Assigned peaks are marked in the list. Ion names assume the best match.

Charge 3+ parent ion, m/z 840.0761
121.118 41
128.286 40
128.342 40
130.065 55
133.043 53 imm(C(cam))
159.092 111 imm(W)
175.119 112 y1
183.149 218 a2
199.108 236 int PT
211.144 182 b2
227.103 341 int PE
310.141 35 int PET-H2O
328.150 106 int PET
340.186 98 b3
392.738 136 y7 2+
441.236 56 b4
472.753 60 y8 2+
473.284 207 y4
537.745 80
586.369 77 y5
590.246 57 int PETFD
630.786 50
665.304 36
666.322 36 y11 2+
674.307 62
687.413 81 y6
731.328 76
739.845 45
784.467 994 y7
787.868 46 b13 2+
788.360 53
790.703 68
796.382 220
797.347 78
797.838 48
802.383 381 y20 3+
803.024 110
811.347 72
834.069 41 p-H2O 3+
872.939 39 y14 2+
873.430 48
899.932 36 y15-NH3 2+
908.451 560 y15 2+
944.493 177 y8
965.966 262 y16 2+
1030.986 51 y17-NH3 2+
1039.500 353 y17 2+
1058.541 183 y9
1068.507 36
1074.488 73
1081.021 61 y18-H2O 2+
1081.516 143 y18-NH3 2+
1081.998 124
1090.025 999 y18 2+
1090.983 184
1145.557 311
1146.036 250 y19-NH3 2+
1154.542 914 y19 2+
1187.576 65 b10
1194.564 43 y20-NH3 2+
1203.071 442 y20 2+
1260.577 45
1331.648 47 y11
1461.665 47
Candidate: LPETFDAREQWSNC(cam)PTIGQIR (confidence 0.99)
PTMs: carbamidomethylation on C14
Theoretical neutral mass: 2517.2071 Da
Precursor mass error: -0.2 ppm
Matched intensity: 80%
Bond coverage: 15 of 20
Measured neutral mass: 2517.206 Da
Cleavage: one end was not made by the enzyme

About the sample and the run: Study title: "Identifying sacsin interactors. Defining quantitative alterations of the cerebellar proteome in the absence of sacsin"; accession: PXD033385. The study covers Homo sapiens and Mus musculus. Recorded for this sample: strain: C57BL/6; material: cerebellum; genotype: Sacs knockout; extract: whole tissue lysate (8 M urea); method: Orbitrap Exploris 480. The digesting enzyme was trypsin. Fragmented using HCD.